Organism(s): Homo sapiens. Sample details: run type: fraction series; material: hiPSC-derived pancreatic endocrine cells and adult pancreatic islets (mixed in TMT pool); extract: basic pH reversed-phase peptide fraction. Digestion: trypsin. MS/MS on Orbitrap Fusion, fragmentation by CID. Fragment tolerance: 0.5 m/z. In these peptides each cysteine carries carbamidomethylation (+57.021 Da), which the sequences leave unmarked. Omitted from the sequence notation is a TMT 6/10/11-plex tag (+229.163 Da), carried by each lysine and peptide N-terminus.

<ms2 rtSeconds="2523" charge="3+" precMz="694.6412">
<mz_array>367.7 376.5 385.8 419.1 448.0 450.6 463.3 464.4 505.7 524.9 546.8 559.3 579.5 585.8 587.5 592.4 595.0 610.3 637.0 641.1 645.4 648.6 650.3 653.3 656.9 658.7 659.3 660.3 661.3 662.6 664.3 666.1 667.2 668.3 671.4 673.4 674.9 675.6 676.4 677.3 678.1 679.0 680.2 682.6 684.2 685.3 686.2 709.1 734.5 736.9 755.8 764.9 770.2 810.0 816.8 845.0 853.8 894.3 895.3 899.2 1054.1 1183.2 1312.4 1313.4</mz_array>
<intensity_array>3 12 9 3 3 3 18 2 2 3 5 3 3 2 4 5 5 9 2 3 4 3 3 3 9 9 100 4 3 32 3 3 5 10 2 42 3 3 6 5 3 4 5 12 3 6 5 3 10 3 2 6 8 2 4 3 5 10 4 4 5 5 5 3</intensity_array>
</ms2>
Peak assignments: 463.3 (y2 +SK); 610.3 (y3 +M(ox)); 770.2 (y4 +C); 385.8 (y4++); 899.2 (y5 +E); 674.9 (y8++ +CCE); 734.5 (b4); 894.3 (b5 +C); 1312.4 (b8 +CEE); 656.9 (b8++); 853.8 (b11++ +CM(ox)S); 559.3 (a3); 464.4 (y2 M+1); 895.3 (b5 M+1); 1313.4 (b8 M+1)
Putative peptide: VEEFCCEECM(ox)SK
Reliability: firm, 99%
Modifications: oxidation on M10; Chemical formula: C79[13C]8H138N18[15N]2O30S4; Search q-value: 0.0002; Species: Homo sapiens; Precursor neutral mass: 2080.902 Da; Stretches of unproven order: V1-F4, C6-E7